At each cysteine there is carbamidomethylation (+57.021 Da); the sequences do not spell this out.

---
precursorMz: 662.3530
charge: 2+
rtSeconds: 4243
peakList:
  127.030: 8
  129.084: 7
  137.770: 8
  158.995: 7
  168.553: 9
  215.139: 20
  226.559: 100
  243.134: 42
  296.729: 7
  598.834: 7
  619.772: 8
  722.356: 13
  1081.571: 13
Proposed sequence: IELFVSNSMVGK
Confidence: weak, 60%
Fragment annotation: 243.134 (b2), 215.139 (a2), 722.356 (y7), 1081.571 (y10)

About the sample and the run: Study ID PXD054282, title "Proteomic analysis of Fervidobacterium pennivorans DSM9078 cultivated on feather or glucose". The origin of the sample is Fervidobacterium pennivorans DSM 9078. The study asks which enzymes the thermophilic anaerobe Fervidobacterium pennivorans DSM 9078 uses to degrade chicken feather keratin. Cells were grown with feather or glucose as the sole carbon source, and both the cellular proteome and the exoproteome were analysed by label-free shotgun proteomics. Recorded for this sample: strain: DSM 9078; genome: CP003260. The proteins had been digested by trypsin. The instrument used was Orbitrap Exploris 480.